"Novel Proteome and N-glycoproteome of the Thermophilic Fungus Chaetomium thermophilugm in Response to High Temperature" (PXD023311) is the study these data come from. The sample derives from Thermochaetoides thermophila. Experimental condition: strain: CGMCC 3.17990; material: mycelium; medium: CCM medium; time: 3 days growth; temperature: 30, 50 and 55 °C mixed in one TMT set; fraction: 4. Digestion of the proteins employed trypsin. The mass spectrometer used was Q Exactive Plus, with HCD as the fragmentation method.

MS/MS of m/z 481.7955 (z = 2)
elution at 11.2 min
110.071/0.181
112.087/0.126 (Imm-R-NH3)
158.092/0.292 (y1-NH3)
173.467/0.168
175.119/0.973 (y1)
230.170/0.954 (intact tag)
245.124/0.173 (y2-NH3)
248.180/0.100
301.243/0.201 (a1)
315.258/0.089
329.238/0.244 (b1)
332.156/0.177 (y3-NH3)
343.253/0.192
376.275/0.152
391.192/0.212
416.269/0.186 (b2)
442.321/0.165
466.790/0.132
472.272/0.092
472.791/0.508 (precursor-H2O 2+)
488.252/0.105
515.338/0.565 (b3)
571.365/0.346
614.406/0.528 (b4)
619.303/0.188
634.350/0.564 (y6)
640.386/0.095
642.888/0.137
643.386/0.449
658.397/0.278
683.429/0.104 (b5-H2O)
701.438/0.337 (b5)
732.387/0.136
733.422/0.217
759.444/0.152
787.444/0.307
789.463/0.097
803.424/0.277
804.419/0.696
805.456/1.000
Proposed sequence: [TMT6plex]-VSVVSSR
Posterior probability: 0.99
Lower-ranked matches: nothing close
Elemental formula: C38[13C]4H76N11[15N]O13; Calculated mass: 961.5759 Da; Mass error: +0.5 ppm; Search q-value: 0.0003; Protein match: Uncharacterized protein (CTHT_0003030, G0RZI0); Location: 4-10; Taxon: Chaetomium thermophilum; Measured neutral mass: 961.576 Da; Stretches of unproven order: none